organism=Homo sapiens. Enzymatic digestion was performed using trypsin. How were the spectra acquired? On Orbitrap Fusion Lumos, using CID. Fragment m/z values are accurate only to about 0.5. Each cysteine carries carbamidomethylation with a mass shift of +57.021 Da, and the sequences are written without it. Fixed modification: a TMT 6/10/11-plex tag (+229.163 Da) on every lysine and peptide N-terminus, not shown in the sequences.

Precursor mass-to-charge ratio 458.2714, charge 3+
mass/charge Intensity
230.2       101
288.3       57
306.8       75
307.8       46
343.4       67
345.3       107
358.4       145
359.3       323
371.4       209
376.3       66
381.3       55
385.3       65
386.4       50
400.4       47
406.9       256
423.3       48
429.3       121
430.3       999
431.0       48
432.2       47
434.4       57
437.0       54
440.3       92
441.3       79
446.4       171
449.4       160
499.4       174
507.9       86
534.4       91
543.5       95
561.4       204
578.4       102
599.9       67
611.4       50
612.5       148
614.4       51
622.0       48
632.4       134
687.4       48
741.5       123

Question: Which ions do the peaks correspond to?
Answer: 288.3 y2 | 343.4 b1 | 359.3 y3 | 371.4 b5^2+ | 381.3 y7^2+ | 400.4 b2 | 406.9 b6^2+ | 446.4 y4 | 499.4 b3 | 507.9 b8^2+ | 534.4 b9-H2O^2+ | 543.5 b9^2+ | 561.4 y5 | 599.9 b10^2+ | 612.5 b4 | 614.4 y6-H2O | 632.4 y6 | 741.5 b5

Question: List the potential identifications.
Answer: LGVLEADSAIR
Match confidence: near certain

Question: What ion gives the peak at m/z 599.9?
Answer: The signal at m/z 599.9 is annotated b10^2+: the first 10 residues (LGVLEADSAI), charge 2+.